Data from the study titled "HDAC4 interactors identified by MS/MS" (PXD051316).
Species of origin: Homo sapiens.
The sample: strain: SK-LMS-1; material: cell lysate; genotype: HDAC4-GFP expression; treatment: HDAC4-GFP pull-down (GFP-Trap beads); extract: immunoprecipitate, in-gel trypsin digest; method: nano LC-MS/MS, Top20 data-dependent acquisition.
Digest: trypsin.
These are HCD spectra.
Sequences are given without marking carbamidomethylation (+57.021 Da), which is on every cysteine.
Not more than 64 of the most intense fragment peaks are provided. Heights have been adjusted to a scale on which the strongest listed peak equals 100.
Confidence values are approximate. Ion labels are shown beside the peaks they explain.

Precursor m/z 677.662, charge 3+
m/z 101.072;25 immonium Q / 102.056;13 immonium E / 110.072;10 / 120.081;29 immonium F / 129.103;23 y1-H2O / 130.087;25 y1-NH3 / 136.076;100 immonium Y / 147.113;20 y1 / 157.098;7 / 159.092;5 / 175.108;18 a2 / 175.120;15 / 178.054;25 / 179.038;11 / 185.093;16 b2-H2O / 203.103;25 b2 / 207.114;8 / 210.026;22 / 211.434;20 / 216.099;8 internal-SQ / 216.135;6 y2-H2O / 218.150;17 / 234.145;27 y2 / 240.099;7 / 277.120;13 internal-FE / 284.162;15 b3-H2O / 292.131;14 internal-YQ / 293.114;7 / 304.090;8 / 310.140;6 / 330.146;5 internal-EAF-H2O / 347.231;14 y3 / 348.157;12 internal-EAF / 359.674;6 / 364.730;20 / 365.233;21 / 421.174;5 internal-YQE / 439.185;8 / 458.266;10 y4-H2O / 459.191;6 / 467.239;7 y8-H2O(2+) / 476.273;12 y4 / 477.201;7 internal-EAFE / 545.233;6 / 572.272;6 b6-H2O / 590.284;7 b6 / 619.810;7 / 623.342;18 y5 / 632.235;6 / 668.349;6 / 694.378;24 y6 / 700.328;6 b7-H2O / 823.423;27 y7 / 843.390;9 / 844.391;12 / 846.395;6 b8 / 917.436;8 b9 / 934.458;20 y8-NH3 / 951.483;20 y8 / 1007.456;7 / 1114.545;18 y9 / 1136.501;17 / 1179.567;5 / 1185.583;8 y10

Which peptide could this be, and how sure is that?
TTVSNSQQAYQEAFEISK (firm)

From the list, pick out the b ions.
b2, b6, b8 and b9.

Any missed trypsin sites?
It has none.